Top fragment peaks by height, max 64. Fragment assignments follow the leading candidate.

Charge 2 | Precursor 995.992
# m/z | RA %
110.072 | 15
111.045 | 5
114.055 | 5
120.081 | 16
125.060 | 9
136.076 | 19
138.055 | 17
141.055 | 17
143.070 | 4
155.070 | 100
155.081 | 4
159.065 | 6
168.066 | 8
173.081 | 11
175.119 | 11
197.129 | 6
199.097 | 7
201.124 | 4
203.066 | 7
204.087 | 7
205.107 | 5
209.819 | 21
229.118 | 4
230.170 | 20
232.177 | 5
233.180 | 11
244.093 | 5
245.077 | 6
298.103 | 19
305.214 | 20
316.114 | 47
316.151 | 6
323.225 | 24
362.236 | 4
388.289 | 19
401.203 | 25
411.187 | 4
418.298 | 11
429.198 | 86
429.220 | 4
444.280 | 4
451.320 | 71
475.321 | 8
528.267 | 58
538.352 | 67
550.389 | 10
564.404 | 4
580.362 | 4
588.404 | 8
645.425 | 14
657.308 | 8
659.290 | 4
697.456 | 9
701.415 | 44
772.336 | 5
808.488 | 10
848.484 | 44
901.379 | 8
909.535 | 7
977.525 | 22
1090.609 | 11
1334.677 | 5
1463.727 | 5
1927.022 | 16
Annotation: 451.320 y1, 538.352 y2, 701.415 y3, 848.484 y4, 977.525 y5, 1090.609 y6, 1334.677 y8, 1463.727 y9, 114.055 b1, 316.114 b3, 429.198 b4, 528.267 b5, 657.308 b6, 772.336 b7, 901.379 b8, 298.103 b3-H2O, 411.187 b4-H2O, 401.203 a4, 201.124 internal DL-CO, 203.066 internal SD, 229.118 internal DL, 245.077 internal ED, 316.151 internal SDL, 120.081 Imm-F, 136.076 Imm-Y, 305.214 tag ion
Assignment: (ac)-ASDLVEDELEFYSK(tmtpro)
Estimated confidence: 99%
Modified residues: acetylation on the N-terminus and a TMTpro tag on K14
Molecular formula: C83[13C]7H136N16[15N]2O32
Explained intensity: 58%
Bond coverage: 12 of 13
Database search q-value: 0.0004
From protein: protein N-terminal methyltransferase (NTMT1, A0A9F2RA19)
Protein positions: 2-15
Observed mass: 1989.969 Da
Order taken from the database: S2-D3

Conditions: Species of origin: Python bivittatus. Recorded for this sample: material: heart ventricle tissue; mixed: pooled feeding timepoints (TMT multiplex). Protein digestion was performed with trypsin. Run on Q Exactive HF-X. Peaks come from MaxQuant's processed lists, in which most multiply charged fragments are given as 1+.